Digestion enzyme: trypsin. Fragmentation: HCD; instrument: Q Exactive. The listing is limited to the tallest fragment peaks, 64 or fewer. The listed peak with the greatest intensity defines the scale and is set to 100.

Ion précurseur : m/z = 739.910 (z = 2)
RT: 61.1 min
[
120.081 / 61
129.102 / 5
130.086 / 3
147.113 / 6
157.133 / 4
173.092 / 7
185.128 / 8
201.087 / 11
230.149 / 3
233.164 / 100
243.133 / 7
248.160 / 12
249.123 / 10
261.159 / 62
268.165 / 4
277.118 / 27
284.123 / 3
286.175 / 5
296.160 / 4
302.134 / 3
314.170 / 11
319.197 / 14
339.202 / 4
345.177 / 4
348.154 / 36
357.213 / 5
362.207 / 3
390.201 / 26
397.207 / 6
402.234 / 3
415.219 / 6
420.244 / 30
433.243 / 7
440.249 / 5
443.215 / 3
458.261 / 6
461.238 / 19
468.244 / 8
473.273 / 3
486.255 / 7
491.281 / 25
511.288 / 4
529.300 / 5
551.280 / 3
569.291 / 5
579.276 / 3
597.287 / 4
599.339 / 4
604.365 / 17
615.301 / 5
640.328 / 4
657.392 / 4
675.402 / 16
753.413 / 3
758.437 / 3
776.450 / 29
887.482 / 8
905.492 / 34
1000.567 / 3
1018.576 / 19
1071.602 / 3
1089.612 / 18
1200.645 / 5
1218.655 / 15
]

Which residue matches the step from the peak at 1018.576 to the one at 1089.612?
Measured gap 71.036 versus residue mass 71.037: a match to alanine (A).

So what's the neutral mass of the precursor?
It comes to 1477.805 Da, via (m/z − 1.00728) × 2.

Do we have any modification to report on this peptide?
None to report.

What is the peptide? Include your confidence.
IFEALETALATATK
Conf.: 0.99

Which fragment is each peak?
mz,ion
120.081,Imm-F
129.102,y1-H2O
130.086,y1-NH3
147.113,y1
157.133,int AL-CO
173.092,int TA
185.128,int AL
201.087,int EA
230.149,y2-H2O
233.164,a2
243.133,int LE
248.160,y2
249.123,int FE-CO
261.159,b2
268.165,int TAL-H2O
277.118,int FE
284.123,int ETA-H2O
286.175,int TAL
296.160,int EAL-H2O
302.134,int ETA
314.170,int EAL
319.197,y3
345.177,int ATAT
348.154,int FEA
357.213,int TALA
362.207,a3
390.201,b3
402.234,y4-H2O
415.219,int ALET
420.244,y4
433.243,a4
443.215,int EALE
461.238,b4
473.273,y5-H2O
491.281,y5
604.365,y6
657.392,y7-H2O
675.402,y7
758.437,y8-H2O
776.450,y8
887.482,y9-H2O
905.492,y9
1000.567,y10-H2O
1018.576,y10
1071.602,y11-H2O
1089.612,y11
1200.645,y12-H2O
1218.655,y12